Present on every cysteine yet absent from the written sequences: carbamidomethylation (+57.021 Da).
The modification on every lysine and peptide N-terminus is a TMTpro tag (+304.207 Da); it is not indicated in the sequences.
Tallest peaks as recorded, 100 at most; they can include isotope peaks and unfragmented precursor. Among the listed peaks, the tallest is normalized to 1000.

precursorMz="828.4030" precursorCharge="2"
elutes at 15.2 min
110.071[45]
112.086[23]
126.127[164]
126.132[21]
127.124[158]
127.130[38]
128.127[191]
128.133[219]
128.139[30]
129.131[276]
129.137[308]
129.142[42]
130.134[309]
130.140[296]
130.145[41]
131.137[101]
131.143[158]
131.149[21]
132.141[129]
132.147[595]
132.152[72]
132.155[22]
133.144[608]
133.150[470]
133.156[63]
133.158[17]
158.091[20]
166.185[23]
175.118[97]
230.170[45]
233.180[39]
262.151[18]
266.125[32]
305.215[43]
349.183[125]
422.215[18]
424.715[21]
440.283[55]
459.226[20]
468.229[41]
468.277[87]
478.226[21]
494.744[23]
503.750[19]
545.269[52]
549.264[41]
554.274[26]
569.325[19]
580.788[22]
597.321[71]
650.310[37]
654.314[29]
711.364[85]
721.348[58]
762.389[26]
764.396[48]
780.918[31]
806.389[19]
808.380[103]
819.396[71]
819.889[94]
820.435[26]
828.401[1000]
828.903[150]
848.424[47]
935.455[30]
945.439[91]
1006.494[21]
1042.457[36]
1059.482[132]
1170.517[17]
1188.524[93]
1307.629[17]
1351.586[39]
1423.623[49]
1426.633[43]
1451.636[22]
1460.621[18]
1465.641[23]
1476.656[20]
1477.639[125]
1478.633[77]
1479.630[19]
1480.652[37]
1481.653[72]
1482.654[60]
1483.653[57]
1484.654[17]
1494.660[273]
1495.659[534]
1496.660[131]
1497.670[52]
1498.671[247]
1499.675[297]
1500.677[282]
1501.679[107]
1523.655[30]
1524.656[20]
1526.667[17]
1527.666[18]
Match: YENHSATAESSR
Confidence in the match: 0.99
PTMs: only the fixed ones
Monoisotopic mass: 1654.7872 Da
Error: +2.6 ppm
Share of listed intensity explained: 70%
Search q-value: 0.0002
Protein: Receptor-type tyrosine-protein phosphatase kappa (PTPRK, Q15262)
Protein positions: 831-842
Species: Homo sapiens
Precursor neutral mass: 1654.791 Da
Residues whose order the peaks leave open: none
Assigned peaks: 828.401 = p++ | 133.144 = reporter ion | 132.147 = reporter ion | 133.150 = reporter ion | 130.134 = reporter ion | 129.137 = reporter ion | 130.140 = reporter ion | 129.131 = reporter ion | 128.133 = reporter ion | 128.127 = reporter ion | 126.127 = reporter ion | 127.124 = reporter ion | 131.143 = reporter ion | 828.903 = p++ M+1 | 1059.482 = y10 | 132.141 = reporter ion | 349.183 = y3 | 808.380 = y8 | 131.137 = reporter ion | 175.118 = y1 | 819.889 = p-NH3++ | 1188.524 = y11 | 945.439 = y9 | 468.277 = b1 | 711.364 = b3 | 132.152 = reporter ion | 597.321 = b2 | 819.396 = p-H2O++ | 133.156 = reporter ion | 721.348 = y7 | 440.283 = a1 | 545.269 = b7-H2O++ | 848.424 = b4 | 110.071 = Imm-H | 305.215 = tag ion | 129.142 = reporter ion | 549.264 = y5 | 130.145 = reporter ion | 127.130 = reporter ion | 650.310 = y6 | 1042.457 = y10-NH3 | 128.139 = reporter ion | 935.455 = b5 | 654.314 = b9++ | 554.274 = b7++ | 112.086 = Imm-R-NH3 | 494.744 = b6-H2O++ | 580.788 = b8-H2O++ | 132.155 = reporter ion | 126.132 = reporter ion | 1006.494 = b6 | 478.226 = y4 | 131.149 = reporter ion | 158.091 = y1-NH3 | 503.750 = b6++ | 569.325 = a2 | 262.151 = y2 | 1307.629 = b9 | 1170.517 = y11-H2O

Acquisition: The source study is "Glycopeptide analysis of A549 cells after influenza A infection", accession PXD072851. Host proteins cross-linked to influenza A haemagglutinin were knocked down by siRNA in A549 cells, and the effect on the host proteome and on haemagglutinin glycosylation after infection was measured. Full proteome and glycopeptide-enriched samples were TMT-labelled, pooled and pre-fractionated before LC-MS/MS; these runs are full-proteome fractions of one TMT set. Cells lysed in strong lysis buffer, trypsin digestion, TMT labelling, glycopeptide enrichment with phenylboronic acid beads (glyco proteome), off-line pre-fractionation, nano-LC-MS/MS on Orbitrap (Q Exactive Plus / Exploris 480). Conditions of this sample: organism: Homo sapiens; influenza A virus; strain: A549; material: cells; fraction: F13. Digestion protease: trypsin. For these spectra the fragmentation method was HCD.